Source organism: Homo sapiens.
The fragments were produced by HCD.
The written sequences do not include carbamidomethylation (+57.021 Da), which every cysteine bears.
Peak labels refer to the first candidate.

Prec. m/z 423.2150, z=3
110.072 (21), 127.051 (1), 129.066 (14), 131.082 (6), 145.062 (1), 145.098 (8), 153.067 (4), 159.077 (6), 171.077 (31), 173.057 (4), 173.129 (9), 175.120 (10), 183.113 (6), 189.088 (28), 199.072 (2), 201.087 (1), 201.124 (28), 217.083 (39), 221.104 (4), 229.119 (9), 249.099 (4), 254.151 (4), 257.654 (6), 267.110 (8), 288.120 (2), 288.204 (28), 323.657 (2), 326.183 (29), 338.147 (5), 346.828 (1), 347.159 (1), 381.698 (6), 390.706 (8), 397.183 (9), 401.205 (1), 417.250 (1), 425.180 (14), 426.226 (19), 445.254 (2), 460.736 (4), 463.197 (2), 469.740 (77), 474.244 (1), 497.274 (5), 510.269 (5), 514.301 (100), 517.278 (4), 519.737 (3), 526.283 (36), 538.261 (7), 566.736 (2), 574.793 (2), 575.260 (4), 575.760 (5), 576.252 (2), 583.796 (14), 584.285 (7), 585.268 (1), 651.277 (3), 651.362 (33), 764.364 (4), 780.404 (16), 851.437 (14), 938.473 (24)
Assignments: 175.120 [y_1 +R], 288.204 [y_2 +L], 417.250 [y_3 +E], 514.301 [y_4 +P], 257.654 [y_4^2], 651.362 [y_5 +H], 326.183 [y_5^2], 780.404 [y_6 +Q[+0.9840]], 390.706 [y_6^2], 851.437 [y_7 +A], 426.226 [y_7^2], 938.473 [y_8 +S], 469.740 [y_8^2], 526.283 [y_9^2 +I], 583.796 [y_10^2 +D], 217.083 [b_2 +TD], 497.274 [y_4-17], 381.698 [y_6-18^2], 460.736 [y_8-18^2], 517.278 [y_9-18^2], 574.793 [y_10-18^2], 199.072 [b_2-18], 538.261 [b_10-18^2], 189.088 [a_2], 131.082 [internal SA-28], 159.077 [internal SA], 173.129 [internal IS-28], 183.113 [internal IS-18], 201.087 [internal AQ[+0.9840]], 201.124 [internal IS], 229.119 [internal DI], 267.110 [internal Q[+0.9840]H], 288.120 [internal SAQ[+0.9840]], 338.147 [internal AQ[+0.9840]H], 401.205 [internal ISAQ[+0.9840]], 425.180 [internal SAQ[+0.9840]H], 110.072 [immonium H]
Sequence: TDISAQ[+0.9840]HPELR
Confidence: 0.99
Modified residues: deamidation on Q6 | Monoisotopic mass: 1266.6204 Da | Mass error: +2.2 ppm | Intensity explained: 83% | Source protein: Secernin-2 (SCRN2, Q96FV2) | Neutral mass: 1266.623 Da